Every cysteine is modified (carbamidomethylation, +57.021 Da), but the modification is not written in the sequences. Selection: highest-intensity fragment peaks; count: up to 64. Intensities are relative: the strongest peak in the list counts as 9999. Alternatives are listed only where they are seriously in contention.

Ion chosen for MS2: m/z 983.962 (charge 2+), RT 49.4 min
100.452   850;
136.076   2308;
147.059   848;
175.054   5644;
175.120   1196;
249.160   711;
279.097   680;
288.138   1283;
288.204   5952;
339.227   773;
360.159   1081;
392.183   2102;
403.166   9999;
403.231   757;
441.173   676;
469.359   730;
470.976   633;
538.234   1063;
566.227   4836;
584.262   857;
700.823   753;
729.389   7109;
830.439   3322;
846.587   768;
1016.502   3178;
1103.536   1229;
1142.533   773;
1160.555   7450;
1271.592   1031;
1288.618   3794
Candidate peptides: {"[Carbamyl]-MLDYLQGSGETPQTDIR": "strong"}
Modifications: carbamylation on the N-terminus | Chemical formula: C82H131N23O31S | Explained intensity: 88% | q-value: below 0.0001 | Protein match: Neutral alpha-glucosidase AB (Ganab, Q8BHN3) | Protein's organism: Mus musculus | Neutral mass: 1965.909 Da
Fragment ions: 175.12 = y1; 288.20 = y2; 403.23 = y3; 729.39 = y6; 830.44 = y7; 1016.50 = y9; 1103.54 = y10; 1160.56 = y11; 1288.62 = y12; 175.05 = b1; 288.14 = b2; 403.17 = b3; 566.23 = b4; 1271.59 = y12-NH3; 147.06 = a1; 538.23 = a4; 279.10 = internal DY; 392.18 = internal LDY; 136.08 = Imm-Y

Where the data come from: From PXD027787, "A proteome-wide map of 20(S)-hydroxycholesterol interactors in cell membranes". Material from Mus musculus was analysed. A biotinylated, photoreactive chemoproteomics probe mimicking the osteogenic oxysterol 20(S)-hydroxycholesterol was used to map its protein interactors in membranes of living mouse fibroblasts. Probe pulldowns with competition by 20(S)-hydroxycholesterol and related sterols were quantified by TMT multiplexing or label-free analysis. The sample: strain: NIH3T3; material: cell lysate; extract: biotinylated 20(S)-hydroxycholesterol probe pulldown. The proteins underwent trypsin digestion. Fragmentation mode: HCD.